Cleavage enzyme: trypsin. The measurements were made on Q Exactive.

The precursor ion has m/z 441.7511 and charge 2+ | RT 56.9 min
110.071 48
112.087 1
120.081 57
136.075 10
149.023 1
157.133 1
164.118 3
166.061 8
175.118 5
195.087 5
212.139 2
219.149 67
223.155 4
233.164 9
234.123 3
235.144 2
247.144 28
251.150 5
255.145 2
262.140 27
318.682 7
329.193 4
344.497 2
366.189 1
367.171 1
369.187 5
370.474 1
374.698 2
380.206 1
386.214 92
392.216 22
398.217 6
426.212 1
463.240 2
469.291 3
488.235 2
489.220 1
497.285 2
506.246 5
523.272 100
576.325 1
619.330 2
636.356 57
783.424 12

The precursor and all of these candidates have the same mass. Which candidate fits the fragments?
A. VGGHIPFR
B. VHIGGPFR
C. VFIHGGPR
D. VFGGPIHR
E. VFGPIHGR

The answer is C, VFIHGGPR.

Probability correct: 99%
Fragment matches:
| m/z | ion |
|---|---|
| 175.118 | y1 |
| 329.193 | y3 |
| 386.214 | y4 |
| 523.272 | y5 |
| 262.140 | y5 2+ |
| 636.356 | y6 |
| 318.682 | y6 2+ |
| 783.424 | y7 |
| 392.216 | y7 2+ |
| 247.144 | b2 |
| 497.285 | b4 |
| 255.145 | y2-NH3 |
| 369.187 | y4-NH3 |
| 506.246 | y5-NH3 |
| 619.330 | y6-NH3 |
| 219.149 | a2 |
| 469.291 | a4 |
| 195.087 | int(HG) |
| 223.155 | int(IH-CO) |
| 251.150 | int(IH) |
| 398.217 | int(FIH) |
| 110.071 | imm(H) |
| 112.087 | imm(R-NH3) |
| 120.081 | imm(F) |